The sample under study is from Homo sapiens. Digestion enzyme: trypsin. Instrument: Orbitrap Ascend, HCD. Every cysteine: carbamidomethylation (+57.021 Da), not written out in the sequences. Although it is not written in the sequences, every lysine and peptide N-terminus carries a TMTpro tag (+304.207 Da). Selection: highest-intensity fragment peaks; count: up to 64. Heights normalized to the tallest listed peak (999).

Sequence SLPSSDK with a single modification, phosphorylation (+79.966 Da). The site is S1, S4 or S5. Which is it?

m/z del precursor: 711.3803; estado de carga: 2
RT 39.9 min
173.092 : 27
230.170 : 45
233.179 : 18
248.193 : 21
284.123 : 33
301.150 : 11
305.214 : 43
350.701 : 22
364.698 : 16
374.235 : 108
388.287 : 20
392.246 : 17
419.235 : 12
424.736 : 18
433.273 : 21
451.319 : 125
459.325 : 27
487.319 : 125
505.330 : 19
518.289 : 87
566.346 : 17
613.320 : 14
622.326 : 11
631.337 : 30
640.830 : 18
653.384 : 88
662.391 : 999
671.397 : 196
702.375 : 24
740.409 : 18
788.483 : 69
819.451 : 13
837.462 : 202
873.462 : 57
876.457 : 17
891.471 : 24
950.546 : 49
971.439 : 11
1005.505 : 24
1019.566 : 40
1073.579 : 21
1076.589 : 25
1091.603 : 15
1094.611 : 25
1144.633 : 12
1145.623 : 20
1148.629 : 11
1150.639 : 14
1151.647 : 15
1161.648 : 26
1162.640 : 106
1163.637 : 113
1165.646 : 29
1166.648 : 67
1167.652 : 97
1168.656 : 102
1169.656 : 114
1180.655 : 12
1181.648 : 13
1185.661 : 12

The site of modification is S1; the peptide is S(ph)LPSSDK. There is a fit between y4+ at 740.409, y5+ at 837.462 and y6+ at 950.546 and S1, and none between y4+ at 740.409, y5+ at 837.462 and y6+ at 950.546 and S4. Ion(s) y3+ at 653.384, y5+ at 837.462 and y6+ at 950.546: match for S1, no match for S5.

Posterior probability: 0.99
Assignments: {"tag ion": 305.214, "y5++": 419.235, "y1+": 451.319, "b2-H3PO4+": 487.319, "y2+": 566.346, "y3+": 653.384, "precursor-H3PO4++": 662.391, "b4-H3PO4+": 671.397, "precursor-H2O++": 702.375, "y4+": 740.409, "y5-H2O+": 819.451, "y5+": 837.462, "b6-H3PO4+": 873.462, "y6+": 950.546, "b6+": 971.439}